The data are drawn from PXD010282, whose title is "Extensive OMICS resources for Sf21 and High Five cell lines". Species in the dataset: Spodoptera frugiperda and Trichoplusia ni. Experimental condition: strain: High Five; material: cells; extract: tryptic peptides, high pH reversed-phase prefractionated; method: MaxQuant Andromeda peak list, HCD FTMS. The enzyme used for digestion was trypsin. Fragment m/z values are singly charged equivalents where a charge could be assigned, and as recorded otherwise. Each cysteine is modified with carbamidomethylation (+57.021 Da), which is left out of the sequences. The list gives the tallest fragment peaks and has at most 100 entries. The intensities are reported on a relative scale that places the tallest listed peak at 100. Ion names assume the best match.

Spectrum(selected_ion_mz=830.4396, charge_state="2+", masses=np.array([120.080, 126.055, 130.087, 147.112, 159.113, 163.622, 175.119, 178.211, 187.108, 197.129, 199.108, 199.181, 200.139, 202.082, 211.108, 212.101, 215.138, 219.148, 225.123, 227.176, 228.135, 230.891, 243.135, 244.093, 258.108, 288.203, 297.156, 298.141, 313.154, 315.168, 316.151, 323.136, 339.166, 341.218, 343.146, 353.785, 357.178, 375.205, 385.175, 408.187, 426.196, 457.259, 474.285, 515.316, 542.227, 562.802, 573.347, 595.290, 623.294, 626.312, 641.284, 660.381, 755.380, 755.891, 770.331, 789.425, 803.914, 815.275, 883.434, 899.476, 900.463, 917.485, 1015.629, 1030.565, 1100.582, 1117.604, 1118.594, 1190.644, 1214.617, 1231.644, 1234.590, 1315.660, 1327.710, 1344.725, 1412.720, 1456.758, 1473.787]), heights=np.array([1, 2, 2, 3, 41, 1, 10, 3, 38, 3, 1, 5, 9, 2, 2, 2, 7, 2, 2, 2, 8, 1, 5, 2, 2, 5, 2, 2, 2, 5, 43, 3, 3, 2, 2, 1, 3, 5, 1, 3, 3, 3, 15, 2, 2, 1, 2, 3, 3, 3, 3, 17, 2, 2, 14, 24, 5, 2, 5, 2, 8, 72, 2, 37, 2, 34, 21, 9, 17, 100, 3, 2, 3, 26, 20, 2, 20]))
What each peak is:
175.119  y1+ +R
288.203  y2+ +L
474.285  y3+ +W
573.347  y4+ +V
660.381  y5+ +S
789.425  y6+ +E
917.485  y7+ +Q
1030.565  y8+ +I
1117.604  y9+ +S
1231.644  y10+ +N
1344.725  y11+ +I
1473.787  y12+ +E
187.108  b2+ +SV
316.151  b3+ +E
457.259  y3-NH3+
899.476  y7-H2O+
900.463  y7-NH3+
1100.582  y9-NH3+
1214.617  y10-NH3+
1327.710  y11-NH3+
1456.758  y12-NH3+
298.141  b3-H2O+
159.113  a2+
200.139  IN-CO internal
202.082  NS internal
215.138  EI-CO internal
225.123  EI-H2O internal
228.135  IN internal
243.135  EI internal
258.108  QE internal
297.156  INS-H2O internal
315.168  INS internal
339.166  EIN-H2O internal
357.178  EIN internal
Matches: {"SVEINSIQESVWLR": "99%"}
Modified residues: none | Molecular formula: C73H118N20O24 | Calculated mass: 1658.8628 Da | Precursor mass error: +1.1 ppm | Cleavages seen: 12 of 13 | Protein's organism: Trichoplusia ni | Precursor neutral mass: 1658.865 Da | Stretches of unproven order: S1-V2